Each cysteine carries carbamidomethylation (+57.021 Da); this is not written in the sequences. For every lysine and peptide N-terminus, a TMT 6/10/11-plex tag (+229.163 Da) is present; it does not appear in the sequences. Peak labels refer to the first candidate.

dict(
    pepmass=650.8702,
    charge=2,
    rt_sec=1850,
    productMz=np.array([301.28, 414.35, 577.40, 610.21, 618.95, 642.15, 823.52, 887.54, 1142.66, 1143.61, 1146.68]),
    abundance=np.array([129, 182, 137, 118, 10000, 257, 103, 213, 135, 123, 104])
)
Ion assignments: 887.54 [y5]; 301.28 [b1 +A]; 414.35 [b2 +I]; 577.40 [b3 +Y]; 642.15 [parent-H2O++]
Match: AIYSNM[Oxidation]K (90%)
Modified residues: oxidation on M6
Chemical formula: C52[13C]8H99N11[15N]2O16S
Intensity explained: 8%
Cleavages seen: 3 of 6
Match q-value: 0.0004
From protein: Sarcoplasmic/endoplasmic reticulum calcium ATPase 3 (ATP2A3, Q93084)
Measured neutral mass: 1299.726 Da

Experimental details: Taxon: Homo sapiens. Conditions of this sample: run type: fraction series; strain: Jurkat; material: cells; health: T-cell acute lymphoblastic leukemia cell line; time: 4 hours; tmt channels: vehicle (DMSO) x3, ALV1 1 µM, ALV2 1 µM; fraction: 22. Proteins were digested with trypsin. Instrument = Orbitrap Fusion Lumos; fragmentation = CID. Expect fragment mass errors of up to 0.5 m/z.